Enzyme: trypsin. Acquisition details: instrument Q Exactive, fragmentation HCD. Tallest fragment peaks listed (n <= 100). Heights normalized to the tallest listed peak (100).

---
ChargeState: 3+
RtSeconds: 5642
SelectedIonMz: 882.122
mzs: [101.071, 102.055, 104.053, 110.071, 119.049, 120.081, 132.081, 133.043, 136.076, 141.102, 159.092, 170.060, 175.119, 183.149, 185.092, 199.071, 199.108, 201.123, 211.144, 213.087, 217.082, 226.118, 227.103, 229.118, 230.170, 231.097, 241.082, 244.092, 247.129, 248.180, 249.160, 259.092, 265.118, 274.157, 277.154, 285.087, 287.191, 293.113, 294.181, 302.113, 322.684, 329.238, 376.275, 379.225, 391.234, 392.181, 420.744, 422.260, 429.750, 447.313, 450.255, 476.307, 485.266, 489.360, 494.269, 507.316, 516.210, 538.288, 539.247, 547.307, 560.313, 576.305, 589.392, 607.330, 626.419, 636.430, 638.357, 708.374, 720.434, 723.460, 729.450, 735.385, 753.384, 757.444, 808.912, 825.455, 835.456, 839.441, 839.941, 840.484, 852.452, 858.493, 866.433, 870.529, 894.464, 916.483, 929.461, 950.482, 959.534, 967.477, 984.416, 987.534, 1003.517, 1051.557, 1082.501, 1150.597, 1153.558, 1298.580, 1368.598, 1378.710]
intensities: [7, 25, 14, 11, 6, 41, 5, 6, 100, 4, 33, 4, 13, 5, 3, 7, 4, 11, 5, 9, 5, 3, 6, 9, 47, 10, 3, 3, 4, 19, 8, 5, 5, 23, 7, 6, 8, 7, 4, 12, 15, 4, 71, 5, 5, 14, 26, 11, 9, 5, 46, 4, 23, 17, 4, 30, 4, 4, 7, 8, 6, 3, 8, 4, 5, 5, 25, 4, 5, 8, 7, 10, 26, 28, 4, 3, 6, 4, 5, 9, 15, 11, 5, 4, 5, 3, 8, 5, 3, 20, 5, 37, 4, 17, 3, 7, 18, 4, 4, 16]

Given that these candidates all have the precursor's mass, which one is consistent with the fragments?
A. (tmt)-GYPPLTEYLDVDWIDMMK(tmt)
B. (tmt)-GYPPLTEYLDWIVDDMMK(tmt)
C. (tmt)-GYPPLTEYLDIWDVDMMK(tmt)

(C)
b and y ions matched: 12 for A, 13 for B and 15 for C.

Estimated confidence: 0.99
Explained peaks: 136.076 [immonium Y], 376.275 [y1], 230.170 [whole tag], 450.255 [b2], 987.534 [b7], 159.092 [immonium W], 507.316 [y2], 757.444 [b5], 753.384 [y4], 102.055 [immonium E], 638.357 [y3], 967.477 [y6], 1153.558 [y7], 1378.710 [b10], 852.452 [y5], 392.181 [internal YLD], 104.053 [immonium M], 302.113 [internal WD], 201.123 [internal LD-CO], 422.260 [a2], 858.493 [b6], 231.097 [internal TE], 213.087 [internal TE-H2O], 229.118 [internal LD], 840.484 [b6-H2O], 287.191 [b1], 547.307 [b3], 249.160 [internal YL-CO], 1150.597 [b8], 293.113 [internal EY], 277.154 [internal YL], 729.450 [a5], 183.149 [internal PL-CO], 265.118 [internal EY-CO], 211.144 [internal PL], 538.288 [internal PPLTE], 516.210 [internal WDVD], 959.534 [a7]